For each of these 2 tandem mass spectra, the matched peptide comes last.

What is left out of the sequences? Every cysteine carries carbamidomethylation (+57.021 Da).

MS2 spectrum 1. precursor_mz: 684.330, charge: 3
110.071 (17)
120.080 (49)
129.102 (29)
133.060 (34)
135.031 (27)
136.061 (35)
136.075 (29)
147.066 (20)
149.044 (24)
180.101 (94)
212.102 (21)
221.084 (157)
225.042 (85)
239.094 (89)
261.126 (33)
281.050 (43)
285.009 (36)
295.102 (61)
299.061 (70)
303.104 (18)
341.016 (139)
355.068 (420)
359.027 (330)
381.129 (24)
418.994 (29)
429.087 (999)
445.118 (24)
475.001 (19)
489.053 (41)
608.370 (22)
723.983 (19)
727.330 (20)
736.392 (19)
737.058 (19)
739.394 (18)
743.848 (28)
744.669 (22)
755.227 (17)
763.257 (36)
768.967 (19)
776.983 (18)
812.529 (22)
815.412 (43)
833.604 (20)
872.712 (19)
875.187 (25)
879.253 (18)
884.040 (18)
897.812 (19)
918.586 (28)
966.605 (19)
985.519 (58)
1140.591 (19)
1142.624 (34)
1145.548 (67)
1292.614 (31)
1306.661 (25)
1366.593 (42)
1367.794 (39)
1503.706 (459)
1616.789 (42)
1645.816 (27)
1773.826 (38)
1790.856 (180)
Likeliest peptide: LM(ox)SSLPNFCGIFNHLER
Posterior probability: 0.90
Order taken from the database: L1-M2, P6-N7, G10-I11, F12-R17
Assignments: imm. H = 110.071 | imm. F = 120.080 | b2 = 261.126 | y12-NH3++ = 743.848 | y6 = 815.412 | y8 = 985.519 | y9 = 1145.548 | y10 = 1292.614 | y12 = 1503.706 | y13 = 1616.789 | y15-NH3 = 1773.826 | y15 = 1790.856

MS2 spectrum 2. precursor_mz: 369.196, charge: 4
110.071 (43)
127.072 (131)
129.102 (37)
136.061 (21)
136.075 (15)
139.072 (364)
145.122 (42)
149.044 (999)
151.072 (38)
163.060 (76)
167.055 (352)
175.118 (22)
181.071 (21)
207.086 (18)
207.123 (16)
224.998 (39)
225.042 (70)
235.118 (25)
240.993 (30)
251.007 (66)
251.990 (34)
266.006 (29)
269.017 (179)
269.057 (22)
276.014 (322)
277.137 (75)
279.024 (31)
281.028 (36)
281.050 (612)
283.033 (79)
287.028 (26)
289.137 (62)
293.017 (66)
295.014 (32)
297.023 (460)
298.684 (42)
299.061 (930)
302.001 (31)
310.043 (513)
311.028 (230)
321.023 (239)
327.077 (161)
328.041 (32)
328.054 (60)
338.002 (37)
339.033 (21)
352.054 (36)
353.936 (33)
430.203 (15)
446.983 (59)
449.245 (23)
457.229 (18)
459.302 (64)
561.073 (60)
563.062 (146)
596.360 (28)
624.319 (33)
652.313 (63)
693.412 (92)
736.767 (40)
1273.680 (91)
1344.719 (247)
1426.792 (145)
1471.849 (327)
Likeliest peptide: (ac)-SAARESHPHGVKR
Posterior probability: 0.90
Order taken from the database: A3-H7, G10-K12
Assignments: imm. H = 110.071 | y1 = 175.118 | y5++ = 298.684 | y4 = 459.302 | y5 = 596.360 | y6 = 693.412 | y11 = 1273.680 | y12 = 1344.719

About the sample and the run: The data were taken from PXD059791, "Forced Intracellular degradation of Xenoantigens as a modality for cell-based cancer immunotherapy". The analysed material came from Mus musculus. The study tests whether mesenchymal stromal cells engineered to express ovalbumin fused to degron sequences (UBvR or RNP4) present more antigen peptides on MHC class I and work better as a cancer vaccine. H2-Kb-bound peptides were isolated from control MSCs and from MSCs expressing OVA, RNP-OVA or UBvR-OVA (4 per group) and sequenced by immunopeptidomics. Recorded for this sample: material: mesenchymal stromal cells; extract: H2-Kb-bound peptides (MHC class I immunoprecipitation). The digesting enzyme was trypsin. Instrument for these spectra: Orbitrap Fusion Lumos.